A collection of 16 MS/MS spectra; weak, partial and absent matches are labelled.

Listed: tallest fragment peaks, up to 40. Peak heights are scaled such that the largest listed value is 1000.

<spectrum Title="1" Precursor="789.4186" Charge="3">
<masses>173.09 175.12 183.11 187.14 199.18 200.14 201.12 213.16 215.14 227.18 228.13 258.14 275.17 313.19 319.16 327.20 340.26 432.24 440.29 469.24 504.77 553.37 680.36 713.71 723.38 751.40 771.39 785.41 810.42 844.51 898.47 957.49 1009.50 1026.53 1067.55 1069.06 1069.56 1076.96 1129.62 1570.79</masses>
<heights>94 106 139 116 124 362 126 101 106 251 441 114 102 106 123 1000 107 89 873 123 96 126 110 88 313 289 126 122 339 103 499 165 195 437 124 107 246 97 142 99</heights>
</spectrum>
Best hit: NLPSGVQVADLEALFSPHGSLGR with an M+2 precursor, probability 90%
Peak identities:
175.12	y1+
723.38	y7+
810.42	y8+
957.49	y9+
785.41	y15++
1069.06	y21++
228.13	b2+
469.24	b5+
200.14	a2+
258.14	internal GSL
327.20	internal VQV
1069.56	y21++ isotope

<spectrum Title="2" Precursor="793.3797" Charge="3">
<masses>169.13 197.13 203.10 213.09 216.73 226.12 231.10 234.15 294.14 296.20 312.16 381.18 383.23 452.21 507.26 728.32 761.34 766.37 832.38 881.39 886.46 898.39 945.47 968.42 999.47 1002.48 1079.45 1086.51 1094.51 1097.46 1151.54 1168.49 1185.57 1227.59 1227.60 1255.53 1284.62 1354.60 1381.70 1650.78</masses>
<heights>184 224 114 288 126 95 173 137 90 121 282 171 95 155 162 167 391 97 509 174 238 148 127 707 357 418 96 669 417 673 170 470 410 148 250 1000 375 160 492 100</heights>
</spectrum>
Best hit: GDAGP[+15.9949]KGEP[+15.9949]GPVGPQGLAGNAGEEGK, probability 35%
Peak identities:
761.34	y8+
381.18	y8++
832.38	y9+
945.47	y10+
1002.48	y11+
1227.59	y13+
1284.62	y14+
728.32	b8+
898.39	b10+
1094.51	b12+
1151.54	b13+

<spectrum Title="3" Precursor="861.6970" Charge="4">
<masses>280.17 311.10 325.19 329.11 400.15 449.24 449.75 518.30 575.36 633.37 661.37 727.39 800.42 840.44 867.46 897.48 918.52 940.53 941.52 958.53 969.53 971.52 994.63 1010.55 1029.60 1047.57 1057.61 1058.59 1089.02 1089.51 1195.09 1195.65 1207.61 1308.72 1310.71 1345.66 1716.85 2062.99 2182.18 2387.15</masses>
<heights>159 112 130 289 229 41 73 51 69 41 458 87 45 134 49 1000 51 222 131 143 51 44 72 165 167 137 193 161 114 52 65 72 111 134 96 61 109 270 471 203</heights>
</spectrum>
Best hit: RDIYLPVTVPINPDGTFSINEDFLSWIH[+57.0215]K, probability 25%; alternatively RDIYLPVTVPINPDGTFSINEDFLSWIHK[+57.0215], probability 10%
The doubt is over which residue is modified.
Peak identities (first sequence):
727.39	y5+
1345.66	y10+
2062.99	y17+
1089.02	y18++
2387.15	y20+
661.37	b5+
958.53	b8+
1057.61	b9+
969.53	y7-H2O+
940.53	b8-H2O+
941.52	b8-NH3+
867.46	b16-H2O++
633.37	a5+
325.19	internal PIN

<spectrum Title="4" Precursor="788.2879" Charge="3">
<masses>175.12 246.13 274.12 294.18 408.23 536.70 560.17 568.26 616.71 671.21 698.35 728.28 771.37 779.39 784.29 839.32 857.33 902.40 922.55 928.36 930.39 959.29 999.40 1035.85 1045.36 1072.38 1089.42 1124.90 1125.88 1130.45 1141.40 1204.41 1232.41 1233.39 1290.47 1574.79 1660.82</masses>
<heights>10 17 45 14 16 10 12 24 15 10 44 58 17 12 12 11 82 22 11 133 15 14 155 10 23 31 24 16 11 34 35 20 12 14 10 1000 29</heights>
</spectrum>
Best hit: LC[+57.0215]EEDHC[+57.0215]QC[+57.0215]MAAEC[+57.0215]C[+57.0215]NFK with an M+1 precursor, probability 99%
Peak identities:
294.18	y2+
408.23	y3+
568.26	y4+
728.28	y5+
857.33	y6+
928.36	y7+
999.40	y8+
1130.45	y9+
1290.47	y10+
1124.90	y17++
274.12	b2+
784.29	b6+
1072.38	b8+
536.70	b8++
1232.41	b9+
616.71	b9++
839.32	y6-H2O+
1035.85	y16-H2O++
246.13	a2+
1204.41	a9+

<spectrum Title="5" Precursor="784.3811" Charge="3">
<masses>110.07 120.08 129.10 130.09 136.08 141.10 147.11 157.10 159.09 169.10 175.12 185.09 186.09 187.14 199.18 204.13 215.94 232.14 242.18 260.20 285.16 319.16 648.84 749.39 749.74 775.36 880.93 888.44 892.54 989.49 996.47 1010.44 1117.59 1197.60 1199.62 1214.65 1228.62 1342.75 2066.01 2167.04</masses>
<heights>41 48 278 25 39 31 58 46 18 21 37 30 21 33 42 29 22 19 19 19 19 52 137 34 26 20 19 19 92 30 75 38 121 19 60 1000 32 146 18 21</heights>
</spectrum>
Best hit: SPTSSLRPSVTDLSDDQFVN[+0.9840]GK, probability 90%
Peak identities:
147.11	y1+
204.13	y2+
319.16	y3+
1010.44	y9+
2066.01	y19+
2167.04	y20+
185.09	b2+
1228.62	b12+
129.10	y1-H2O+
130.09	y1-NH3+
880.93	y16-H2O++
157.10	a2+
120.08	F immonium

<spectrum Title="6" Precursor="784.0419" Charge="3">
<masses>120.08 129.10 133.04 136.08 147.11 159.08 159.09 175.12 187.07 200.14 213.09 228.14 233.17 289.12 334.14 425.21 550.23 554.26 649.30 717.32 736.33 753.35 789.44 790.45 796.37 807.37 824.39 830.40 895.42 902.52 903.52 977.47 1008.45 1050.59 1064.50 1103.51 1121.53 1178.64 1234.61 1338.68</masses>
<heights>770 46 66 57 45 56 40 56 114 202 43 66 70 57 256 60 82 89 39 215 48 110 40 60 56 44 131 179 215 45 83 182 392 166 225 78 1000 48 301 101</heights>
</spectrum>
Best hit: QPADAAQAAALFSVPDFVGDAC[+57.0215]K with an M+1 precursor, probability 90%
Peak identities:
147.11	y1+
550.23	y5+
649.30	y6+
796.37	y7+
1008.45	y9+
554.26	b6+
753.35	b8+
824.39	b9+
895.42	b10+
129.10	y1-H2O+
736.33	b8-NH3+
807.37	b9-NH3+
120.08	F immonium
133.04	C(cam) immonium

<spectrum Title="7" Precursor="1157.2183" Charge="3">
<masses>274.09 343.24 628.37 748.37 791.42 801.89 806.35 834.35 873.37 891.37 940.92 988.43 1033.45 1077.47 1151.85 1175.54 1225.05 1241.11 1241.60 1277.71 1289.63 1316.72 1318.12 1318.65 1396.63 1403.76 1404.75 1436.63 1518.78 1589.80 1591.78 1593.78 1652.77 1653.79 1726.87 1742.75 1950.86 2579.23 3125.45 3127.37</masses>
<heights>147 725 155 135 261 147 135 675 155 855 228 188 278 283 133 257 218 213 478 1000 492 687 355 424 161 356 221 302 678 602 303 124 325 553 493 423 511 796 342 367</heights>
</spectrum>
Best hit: YGGAQYGHGPPPPDYNAHADSPVVMVYGLDPVK with an M+1 precursor, probability 90%
Peak identities:
343.24	y3+
628.37	y6+
791.42	y7+
1316.72	y12+
1403.76	y13+
1518.78	y14+
1589.80	y15+
1726.87	y16+
1241.11	y23++
1289.63	y24++
1318.12	y25++
834.35	b8+
891.37	b9+
988.43	b10+
1742.75	b17+
1950.86	b19+
1033.45	b20++
873.37	b9-H2O+
1652.77	b32-H2O++
806.35	a8+

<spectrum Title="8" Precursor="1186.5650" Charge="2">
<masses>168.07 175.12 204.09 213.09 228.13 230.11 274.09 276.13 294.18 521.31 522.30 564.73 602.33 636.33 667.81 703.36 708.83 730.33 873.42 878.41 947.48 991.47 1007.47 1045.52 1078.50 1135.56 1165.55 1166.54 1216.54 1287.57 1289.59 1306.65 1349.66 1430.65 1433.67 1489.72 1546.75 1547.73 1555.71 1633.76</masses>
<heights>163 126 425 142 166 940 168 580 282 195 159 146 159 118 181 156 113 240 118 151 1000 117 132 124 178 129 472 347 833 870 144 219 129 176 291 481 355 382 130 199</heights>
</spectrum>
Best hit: FQMPSFSGPNISMPDVDFNIK with an M+1 precursor, probability 90%
Peak identities:
521.31	y4+
636.33	y5+
947.48	y8+
1078.50	y9+
1165.55	y10+
1489.72	y13+
1546.75	y14+
1633.76	y15+
276.13	b2+

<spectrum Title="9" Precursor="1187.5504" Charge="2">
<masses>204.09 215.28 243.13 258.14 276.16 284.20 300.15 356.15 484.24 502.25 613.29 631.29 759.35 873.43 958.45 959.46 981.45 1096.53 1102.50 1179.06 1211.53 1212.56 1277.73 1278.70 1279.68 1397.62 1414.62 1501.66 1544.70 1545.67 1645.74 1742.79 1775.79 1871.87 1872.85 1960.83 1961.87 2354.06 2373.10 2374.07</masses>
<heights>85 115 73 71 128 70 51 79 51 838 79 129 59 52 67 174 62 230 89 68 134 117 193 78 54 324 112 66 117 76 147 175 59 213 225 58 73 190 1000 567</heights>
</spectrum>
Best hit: GLLEGEETFWDHSLQEPEEK with an M+1 precursor, probability 99%
Peak identities:
276.16	y2+
502.25	y4+
631.29	y5+
759.35	y6+
959.46	y8+
1096.53	y9+
1211.53	y10+
1397.62	y11+
1544.70	y12+
1645.74	y13+
1960.83	y16+
284.20	b3+
1414.62	b12+
1501.66	b13+
1742.79	b15+
1871.87	b16+
258.14	y2-H2O+
484.24	y4-H2O+
613.29	y5-H2O+
958.45	b9-H2O+
243.13	internal LE
300.15	internal LEG

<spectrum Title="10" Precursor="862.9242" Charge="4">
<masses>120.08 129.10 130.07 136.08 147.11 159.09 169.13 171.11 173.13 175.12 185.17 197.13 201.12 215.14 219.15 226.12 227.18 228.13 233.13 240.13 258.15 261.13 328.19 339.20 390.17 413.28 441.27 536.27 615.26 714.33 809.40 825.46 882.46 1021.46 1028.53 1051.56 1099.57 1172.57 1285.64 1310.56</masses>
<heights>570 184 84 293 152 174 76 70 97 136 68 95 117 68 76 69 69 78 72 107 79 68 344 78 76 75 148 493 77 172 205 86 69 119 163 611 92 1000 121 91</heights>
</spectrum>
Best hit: QFGANNVLTNLVPNLHEVDTDEAFSSVPYEK with an M+1 precursor, probability 55%
Peak identities:
147.11	y1+
536.27	y4+
809.40	y7+
129.10	y1-H2O+
258.15	y2-H2O+
615.26	b6-NH3+
714.33	b7-NH3+
390.17	internal PYE
120.08	F immonium
136.08	Y immonium

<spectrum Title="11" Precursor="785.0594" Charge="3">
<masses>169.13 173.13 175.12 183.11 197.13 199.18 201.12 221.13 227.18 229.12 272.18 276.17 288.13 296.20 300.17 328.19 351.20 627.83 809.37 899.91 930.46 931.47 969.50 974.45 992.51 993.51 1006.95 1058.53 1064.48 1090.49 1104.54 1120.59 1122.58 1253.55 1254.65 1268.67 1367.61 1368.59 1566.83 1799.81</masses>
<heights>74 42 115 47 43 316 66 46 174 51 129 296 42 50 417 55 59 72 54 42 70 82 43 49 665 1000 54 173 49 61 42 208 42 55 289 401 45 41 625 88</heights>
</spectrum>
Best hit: LILDVGNFLNYGSHTGNADGFK with an M+1 precursor, probability 90%
Peak identities:
351.20	y3+
809.37	y8+
1090.49	y11+
1253.55	y12+
1367.61	y13+
899.91	y17++
1006.95	y19++
227.18	b2+
276.17	y2-H2O+
199.18	a2+

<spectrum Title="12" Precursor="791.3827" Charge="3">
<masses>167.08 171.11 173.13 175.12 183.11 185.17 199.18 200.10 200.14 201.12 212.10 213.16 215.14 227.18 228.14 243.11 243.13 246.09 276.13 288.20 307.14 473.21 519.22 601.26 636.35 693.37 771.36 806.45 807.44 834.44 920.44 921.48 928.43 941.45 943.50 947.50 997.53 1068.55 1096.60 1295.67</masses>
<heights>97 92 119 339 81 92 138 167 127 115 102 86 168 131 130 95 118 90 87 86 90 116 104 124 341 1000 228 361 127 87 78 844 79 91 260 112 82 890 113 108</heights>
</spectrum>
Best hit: AQSAQDAVSSMNLFDLGGQYLR with an M+1 precursor, probability 98%
Peak identities:
175.12	y1+
288.20	y2+
636.35	y5+
693.37	y6+
806.45	y7+
921.48	y8+
1068.55	y9+
1295.67	y11+
200.10	b2+
601.26	b6+
771.36	b8+
171.11	internal AV
200.14	internal NL-CO
228.14	internal NL
243.11	internal GGQ
246.09	internal MN

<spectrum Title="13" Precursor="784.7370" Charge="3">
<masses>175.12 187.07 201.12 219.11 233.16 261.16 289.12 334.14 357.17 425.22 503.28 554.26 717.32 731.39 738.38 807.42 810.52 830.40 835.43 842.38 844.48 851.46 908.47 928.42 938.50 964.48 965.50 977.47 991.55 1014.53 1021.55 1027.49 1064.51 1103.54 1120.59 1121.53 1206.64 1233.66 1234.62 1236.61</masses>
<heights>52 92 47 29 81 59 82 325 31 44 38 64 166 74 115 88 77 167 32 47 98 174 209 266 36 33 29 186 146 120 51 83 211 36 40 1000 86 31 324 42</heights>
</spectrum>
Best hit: SGHTLELLYMGQLTAEELFAK with an M+1 precursor, probability 90%
Peak identities:
807.42	y7+
908.47	y8+
1021.55	y9+
1206.64	y11+
738.38	b7+
851.46	b8+
1014.53	b9+
201.12	y2-NH3+

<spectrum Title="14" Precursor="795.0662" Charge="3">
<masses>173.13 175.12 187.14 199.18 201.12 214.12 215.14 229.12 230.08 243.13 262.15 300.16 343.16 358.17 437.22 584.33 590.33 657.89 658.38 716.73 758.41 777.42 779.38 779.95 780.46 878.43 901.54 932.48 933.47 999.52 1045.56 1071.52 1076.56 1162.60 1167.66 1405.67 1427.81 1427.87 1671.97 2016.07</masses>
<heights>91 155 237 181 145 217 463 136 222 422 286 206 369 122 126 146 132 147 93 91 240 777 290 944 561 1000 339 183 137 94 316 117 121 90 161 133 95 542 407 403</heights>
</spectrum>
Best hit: IEDMAM[+15.9949]FTFLHEPAVLFNLK with an M+1 precursor, probability 40%; alternatively IEDM[+15.9949]AMFTFLHEPAVLFNLK with an M+1 precursor, probability 25%
The doubt is over which residue is modified.
Peak identities (first sequence):
901.54	y8+
1167.66	y10+
584.33	y10++
1427.81	y12+
243.13	b2+
358.17	b3+
215.14	a2+

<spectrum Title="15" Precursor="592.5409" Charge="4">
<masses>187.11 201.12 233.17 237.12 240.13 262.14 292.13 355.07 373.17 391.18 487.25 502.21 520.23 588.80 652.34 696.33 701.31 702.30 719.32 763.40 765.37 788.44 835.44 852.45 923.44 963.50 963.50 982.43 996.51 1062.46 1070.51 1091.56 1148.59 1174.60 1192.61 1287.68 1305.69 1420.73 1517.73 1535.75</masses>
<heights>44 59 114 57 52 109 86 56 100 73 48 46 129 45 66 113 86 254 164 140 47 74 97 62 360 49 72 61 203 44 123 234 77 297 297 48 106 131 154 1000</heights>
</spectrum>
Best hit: [+57.0215]-KALQEAHQQTLDDLQAEEDK, probability 40%; alternatively K[+57.0215]ALQEAHQQTLDDLQAEEDK, probability 30%
The doubt is over which residue is modified.
Peak identities (first sequence):
262.14	y2+
391.18	y3+
520.23	y4+
719.32	y6+
1062.46	y9+
835.44	b7+
963.50	b8+
1091.56	b9+
1192.61	b10+
1305.69	b11+
1420.73	b12+
1535.75	b13+
373.17	y3-H2O+
502.21	y4-H2O+
701.31	y6-H2O+
702.30	y6-NH3+
240.13	b2-NH3+
1174.60	b10-H2O+
1287.68	b11-H2O+
1517.73	b13-H2O+

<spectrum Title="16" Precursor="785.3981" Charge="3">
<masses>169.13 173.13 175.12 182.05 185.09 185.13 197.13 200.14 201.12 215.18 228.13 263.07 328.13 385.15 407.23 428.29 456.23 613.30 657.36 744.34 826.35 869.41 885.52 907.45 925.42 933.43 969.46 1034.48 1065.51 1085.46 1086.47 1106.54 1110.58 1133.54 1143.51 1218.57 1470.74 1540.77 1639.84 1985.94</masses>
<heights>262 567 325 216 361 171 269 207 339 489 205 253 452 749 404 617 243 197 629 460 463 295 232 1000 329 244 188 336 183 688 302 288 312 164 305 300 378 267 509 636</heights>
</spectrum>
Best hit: YTPVQQGEMVITVSYGGDPIAK with an M+1 precursor, probability 60%
Peak identities:
428.29	y4+
657.36	y7+
907.45	y9+
1034.48	b9+
1133.54	b10+
200.14	y2-H2O+
201.12	y2-NH3+

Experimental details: The sample under study is from Danio rerio. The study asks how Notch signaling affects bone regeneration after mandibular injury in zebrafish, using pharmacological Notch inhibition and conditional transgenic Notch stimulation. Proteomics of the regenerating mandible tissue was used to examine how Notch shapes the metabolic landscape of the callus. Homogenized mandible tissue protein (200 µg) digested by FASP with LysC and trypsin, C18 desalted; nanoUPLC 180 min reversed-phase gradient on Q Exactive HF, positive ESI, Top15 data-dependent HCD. Protease for the digest: trypsin. Run on Q Exactive HF. Multiply charged fragments may be listed at their singly charged m/z, since the data were charge-deconvoluted.